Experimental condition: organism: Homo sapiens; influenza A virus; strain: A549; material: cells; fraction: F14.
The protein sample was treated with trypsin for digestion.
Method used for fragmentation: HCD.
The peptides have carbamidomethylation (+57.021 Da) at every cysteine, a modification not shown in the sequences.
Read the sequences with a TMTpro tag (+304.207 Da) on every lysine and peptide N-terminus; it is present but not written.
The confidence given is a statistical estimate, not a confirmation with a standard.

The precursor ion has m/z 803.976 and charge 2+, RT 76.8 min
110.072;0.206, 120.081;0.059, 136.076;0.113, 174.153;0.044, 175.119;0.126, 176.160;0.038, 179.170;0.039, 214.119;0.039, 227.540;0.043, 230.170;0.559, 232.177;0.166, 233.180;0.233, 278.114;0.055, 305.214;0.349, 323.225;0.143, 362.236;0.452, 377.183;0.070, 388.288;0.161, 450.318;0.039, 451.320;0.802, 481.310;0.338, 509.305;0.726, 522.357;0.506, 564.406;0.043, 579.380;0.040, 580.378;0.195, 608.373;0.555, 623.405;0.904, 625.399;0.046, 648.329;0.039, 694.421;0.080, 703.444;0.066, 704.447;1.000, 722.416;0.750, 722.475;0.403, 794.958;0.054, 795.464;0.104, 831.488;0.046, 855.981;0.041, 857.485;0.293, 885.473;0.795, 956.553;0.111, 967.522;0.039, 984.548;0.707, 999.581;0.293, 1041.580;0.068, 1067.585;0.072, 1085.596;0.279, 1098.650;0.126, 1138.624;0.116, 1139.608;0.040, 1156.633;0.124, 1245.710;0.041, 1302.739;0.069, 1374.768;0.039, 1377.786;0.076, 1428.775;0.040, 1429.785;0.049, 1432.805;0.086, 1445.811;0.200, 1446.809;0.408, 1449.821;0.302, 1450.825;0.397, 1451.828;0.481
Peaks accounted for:
- imm(F), 120.081
- imm(Y), 136.076
- internal-VN, 214.119
- internal-NY, 278.114
- intact tag, 305.214
- b1, 362.236
- internal-VNY, 377.183
- y1, 451.320
- a2, 481.310
- b2, 509.305
- y2, 522.357
- a3, 580.378
- b3, 608.373
- y3, 623.405
- a4, 694.421
- b4, 722.416
- y4, 722.475
- p-NH3(2+), 795.464
- a5, 857.485
- b5, 885.473
- a6, 956.553
- b6-NH3, 967.522
- b6, 984.548
- y6, 999.581
- b7-H2O, 1067.585
- b7, 1085.596
- y7, 1098.650
- b8-H2O, 1138.624
- b8-NH3, 1139.608
- b8, 1156.633
- y8, 1245.710
Candidates:
1. GFVNYVTAK [very strong, 99%]
Formula: C63[13C]14H121N13[15N]4O19; Explained intensity: 64%; Cleavages seen: 8 of 8; Organism: Homo sapiens